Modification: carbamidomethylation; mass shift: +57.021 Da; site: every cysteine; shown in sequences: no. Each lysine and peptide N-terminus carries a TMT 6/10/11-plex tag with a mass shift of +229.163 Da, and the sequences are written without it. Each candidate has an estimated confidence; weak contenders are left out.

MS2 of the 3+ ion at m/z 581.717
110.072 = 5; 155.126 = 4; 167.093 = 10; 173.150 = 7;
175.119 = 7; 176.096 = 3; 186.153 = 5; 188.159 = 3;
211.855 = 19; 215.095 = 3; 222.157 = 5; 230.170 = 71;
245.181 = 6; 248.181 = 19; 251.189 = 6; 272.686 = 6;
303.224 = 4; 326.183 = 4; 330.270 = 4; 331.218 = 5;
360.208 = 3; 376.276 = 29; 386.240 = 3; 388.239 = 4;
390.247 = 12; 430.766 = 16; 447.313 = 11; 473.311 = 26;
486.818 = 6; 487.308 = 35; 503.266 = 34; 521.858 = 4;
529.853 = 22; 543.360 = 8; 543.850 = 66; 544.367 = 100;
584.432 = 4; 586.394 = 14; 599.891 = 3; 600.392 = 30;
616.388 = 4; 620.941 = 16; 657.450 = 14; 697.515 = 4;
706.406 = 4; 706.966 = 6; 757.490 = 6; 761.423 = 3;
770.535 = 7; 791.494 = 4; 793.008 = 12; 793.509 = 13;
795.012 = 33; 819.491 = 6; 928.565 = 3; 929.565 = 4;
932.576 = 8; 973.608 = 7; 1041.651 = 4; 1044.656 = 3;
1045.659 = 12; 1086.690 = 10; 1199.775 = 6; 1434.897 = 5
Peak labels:
376.276,y(1) +K
447.313,y(2) +A
544.367,y(3) +P
272.686,y(3)++
657.450,y(4) +I
770.535,y(5) +L
620.941,y(7)++ +KI
706.966,y(9)++ +GD
331.218,b(1) +T
388.239,b(2) +G
503.266,b(3) +D
430.766,b(4)++ +K
973.608,b(5) +I
487.308,b(5)++
1086.690,b(6) +L
543.850,b(6)++
1199.775,b(7) +I
600.392,b(7)++
303.224,a(1)
584.432,internal KIL
697.515,internal KILI
230.170,intact tag
Putative peptide: TGDKILIPAK
Conf.: high
Modified residues: only the fixed ones; Elemental formula: C72[13C]12H146N15[15N]3O20; Calculated monoisotopic mass: 1742.1274 Da; Share of listed intensity explained: 59%; Cleavages seen: 9 of 9; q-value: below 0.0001; Protein: Bacterial nucleoid protein Hbs (Synpcc7942_2248, Q31KZ1); Residues: 65-74; Protein's organism: Synechococcus elongatus; Precursor neutral mass: 1742.129 Da; Residues whose order the peaks leave open: none

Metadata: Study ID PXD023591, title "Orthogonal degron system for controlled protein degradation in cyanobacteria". Sample from Synechococcus elongatus PCC 7942 = FACHB-805. Acetone precipitation, TFE-assisted reduction/alkylation, trypsin/LysC digestion, C18 StageTip cleanup, TMT labelling and pooling; nanoLC C18 125-min gradient on Q Exactive HF-X, top-15 HCD DDA. Recorded for this sample: strain: PCC 7942; method: TMT labelling, nanoLC-MS/MS Q Exactive HF-X, HCD DDA; mixed conditions: uninduced, 2 h induced, 4 h induced degron system (3 replicates each). Proteolytic enzyme: trypsin.